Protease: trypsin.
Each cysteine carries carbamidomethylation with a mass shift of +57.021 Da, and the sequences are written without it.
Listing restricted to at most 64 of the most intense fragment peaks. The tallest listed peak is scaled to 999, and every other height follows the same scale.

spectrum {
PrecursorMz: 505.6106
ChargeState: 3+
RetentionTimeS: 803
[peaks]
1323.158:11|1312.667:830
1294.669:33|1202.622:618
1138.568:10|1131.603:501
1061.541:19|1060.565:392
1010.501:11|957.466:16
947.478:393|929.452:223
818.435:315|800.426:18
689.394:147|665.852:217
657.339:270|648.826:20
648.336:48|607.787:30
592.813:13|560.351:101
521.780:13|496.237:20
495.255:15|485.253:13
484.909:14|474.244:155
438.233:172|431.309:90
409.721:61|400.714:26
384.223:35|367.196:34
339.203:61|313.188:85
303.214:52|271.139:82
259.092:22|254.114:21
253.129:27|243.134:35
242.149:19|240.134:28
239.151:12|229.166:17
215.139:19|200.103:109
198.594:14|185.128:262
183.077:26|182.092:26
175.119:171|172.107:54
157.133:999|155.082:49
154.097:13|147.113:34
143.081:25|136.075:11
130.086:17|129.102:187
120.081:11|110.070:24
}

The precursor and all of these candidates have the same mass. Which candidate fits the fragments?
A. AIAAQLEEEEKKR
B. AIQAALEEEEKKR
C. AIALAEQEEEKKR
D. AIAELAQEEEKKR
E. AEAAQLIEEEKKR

Chosen: B (AIQAALEEEEKKR). Count the b and y ions that match: 12 for A, 15 for B, 9 for C, 9 for D and 7 for E.

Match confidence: high, 99%
Fragment annotation: 143.08 AA internal; 157.13 a2; 172.11 QA-28 internal; 175.12 y1; 185.13 b2; 200.10 QA internal; 215.14 LE-28 internal; 242.15 IQ internal; 243.13 LE internal; 259.09 EE internal; 271.14 QAA internal; 303.21 y2; 313.19 b3; 367.20 b4-17; 384.22 b4; 400.71 y6-18^2; 409.72 y6^2; 431.31 y3; 438.23 b5-17; 474.24 y7^2; 521.78 y8-18^2; 560.35 y4; 592.81 y10-18^2; 657.34 y11-17^2; 665.85 y11^2; 689.39 y5; 800.43 y6-18; 818.44 y6; 947.48 y7; 1060.57 y8; 1131.60 y9